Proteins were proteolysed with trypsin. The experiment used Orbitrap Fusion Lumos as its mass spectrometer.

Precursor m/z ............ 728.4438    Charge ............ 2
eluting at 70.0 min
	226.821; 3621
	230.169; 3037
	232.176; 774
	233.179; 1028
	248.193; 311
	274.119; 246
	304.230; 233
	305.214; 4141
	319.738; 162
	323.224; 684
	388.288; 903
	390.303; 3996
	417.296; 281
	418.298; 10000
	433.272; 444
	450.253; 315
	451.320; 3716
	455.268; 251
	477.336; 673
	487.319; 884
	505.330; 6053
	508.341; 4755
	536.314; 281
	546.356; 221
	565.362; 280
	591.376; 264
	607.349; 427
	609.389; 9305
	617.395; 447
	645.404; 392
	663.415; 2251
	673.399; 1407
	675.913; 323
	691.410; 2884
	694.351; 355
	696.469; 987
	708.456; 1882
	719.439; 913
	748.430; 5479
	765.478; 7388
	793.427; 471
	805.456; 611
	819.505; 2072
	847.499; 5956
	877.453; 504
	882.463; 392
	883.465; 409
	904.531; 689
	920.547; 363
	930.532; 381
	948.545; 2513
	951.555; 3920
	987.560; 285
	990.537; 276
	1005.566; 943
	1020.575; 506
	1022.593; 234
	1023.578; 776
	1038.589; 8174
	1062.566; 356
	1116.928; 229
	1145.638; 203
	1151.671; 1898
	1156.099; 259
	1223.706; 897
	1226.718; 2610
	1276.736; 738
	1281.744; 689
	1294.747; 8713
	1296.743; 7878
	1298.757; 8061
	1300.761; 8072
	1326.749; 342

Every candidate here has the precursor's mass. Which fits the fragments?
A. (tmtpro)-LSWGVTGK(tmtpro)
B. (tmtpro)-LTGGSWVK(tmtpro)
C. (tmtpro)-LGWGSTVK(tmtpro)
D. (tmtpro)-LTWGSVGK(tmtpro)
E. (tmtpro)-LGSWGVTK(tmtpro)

(tmtpro)-LSWGVTGK(tmtpro), option A. Matches among the b and y ions: 14 for A, 4 for B, 5 for C, 6 for D and 8 for E.

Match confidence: 0.99
Fragment matches:
451.320,y1
508.341,y2
609.389,y3
708.456,y4
765.478,y5
951.555,y6
1038.589,y7
418.298,b1
505.330,b2
691.410,b3
748.430,b4
847.499,b5
948.545,b6
1005.566,b7
591.376,y3-H2O
1020.575,y7-H2O
487.319,b2-H2O
673.399,b3-H2O
930.532,b6-H2O
987.560,b7-H2O
390.303,a1
477.336,a2
663.415,a3
819.505,a5
920.547,a6
719.439,prec-H2O(2+)
274.119,SW internal
305.214,cleaved tag